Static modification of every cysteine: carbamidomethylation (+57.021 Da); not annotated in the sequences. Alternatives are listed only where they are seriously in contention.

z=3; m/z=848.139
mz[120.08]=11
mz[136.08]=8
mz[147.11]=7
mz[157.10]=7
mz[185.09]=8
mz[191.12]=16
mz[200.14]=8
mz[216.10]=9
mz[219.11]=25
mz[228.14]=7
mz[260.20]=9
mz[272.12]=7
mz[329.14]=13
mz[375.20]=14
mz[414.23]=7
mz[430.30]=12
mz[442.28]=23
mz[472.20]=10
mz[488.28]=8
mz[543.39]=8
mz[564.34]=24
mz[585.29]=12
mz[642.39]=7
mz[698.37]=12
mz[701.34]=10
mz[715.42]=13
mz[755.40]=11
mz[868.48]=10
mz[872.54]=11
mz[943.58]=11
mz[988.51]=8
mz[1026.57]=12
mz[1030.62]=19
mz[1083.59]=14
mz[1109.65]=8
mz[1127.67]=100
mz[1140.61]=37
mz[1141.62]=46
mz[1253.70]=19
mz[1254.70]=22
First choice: AFVGINIGTDVTNLPSATDIIGILK
Confidence in the match: confident, 99%
PTMs: none
Chemical formula: C115H192N28O36
Theoretical neutral mass: 2541.4054 Da
Explained intensity: 59%
Cleavages seen: 13 of 24
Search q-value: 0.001
Species: Olea europaea
Order not shown by the fragments: A1-F2, V3-G4, N6-I7, G8-D10, V11-L14, T18-I20, G22-I23
Ion assignments: y1 147.11, y2 260.20, y4 430.30, y5 543.39, y8 872.54, y9 943.58, y10 1030.62, y11 1127.67, y11++ 564.34, b2 219.11, b4 375.20, b5 488.28, b7 715.42, b10 988.51, y11-H2O 1109.65, b6-NH3 585.29, b8-NH3 755.40, a2 191.12, internal VG 157.10, internal PS 185.09, internal IN-CO 200.14, internal TN 216.10, internal IN 228.14, immonium F 120.08

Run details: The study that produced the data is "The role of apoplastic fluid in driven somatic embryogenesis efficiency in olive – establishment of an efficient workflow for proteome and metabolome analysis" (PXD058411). Organism(s): Olea europaea subsp. europaea. Experimental condition: strain: cultivar Galega vulgar, embryogenic line; material: conditioned culture medium (secretome). The protein sample was treated with trypsin for digestion. Run on Orbitrap Exploris 240.